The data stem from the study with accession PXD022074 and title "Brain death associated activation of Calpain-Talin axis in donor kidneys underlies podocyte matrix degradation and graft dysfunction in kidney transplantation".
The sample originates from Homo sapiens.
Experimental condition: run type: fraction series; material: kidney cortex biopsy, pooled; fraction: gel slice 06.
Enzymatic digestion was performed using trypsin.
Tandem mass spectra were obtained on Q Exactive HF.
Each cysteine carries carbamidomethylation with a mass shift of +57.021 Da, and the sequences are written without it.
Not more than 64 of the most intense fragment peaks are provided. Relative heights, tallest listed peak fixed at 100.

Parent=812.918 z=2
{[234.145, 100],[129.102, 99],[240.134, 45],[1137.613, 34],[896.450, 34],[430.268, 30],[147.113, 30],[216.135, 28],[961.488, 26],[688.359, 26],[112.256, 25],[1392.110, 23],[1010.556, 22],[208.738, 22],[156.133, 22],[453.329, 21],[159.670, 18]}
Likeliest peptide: GSLTEGALAHSGNPVSK
Estimated probability: 90%
Lower-ranked matches: -
PTMs: none
Chemical formula: C68H113N21O25
Calculated mass: 1623.8216 Da
Intensity explained: 70%
Backbone bonds with an ion: 6 of 16
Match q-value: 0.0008
Protein match: LIM and calponin homology domains-containing protein 1 (LIMCH1, Q9UPQ0)
Order not fixed by the main ion series: G1-E5, G6-L8, A9-H10, S11-N13, P14-V15
Assigned peaks:
{[234.145, 100] = y2,[129.102, 99] = y1-H2O,[240.134, 45] = b3-H2O,[1137.613, 34] = y12,[896.450, 34] = y9,[430.268, 30] = y4,[147.113, 30] = y1,[216.135, 28] = y2-H2O,[961.488, 26] = none,[688.359, 26] = y7,[112.256, 25] = none,[1392.110, 23] = none,[1010.556, 22] = none,[208.738, 22] = none,[156.133, 22] = none,[453.329, 21] = none,[159.670, 18] = none}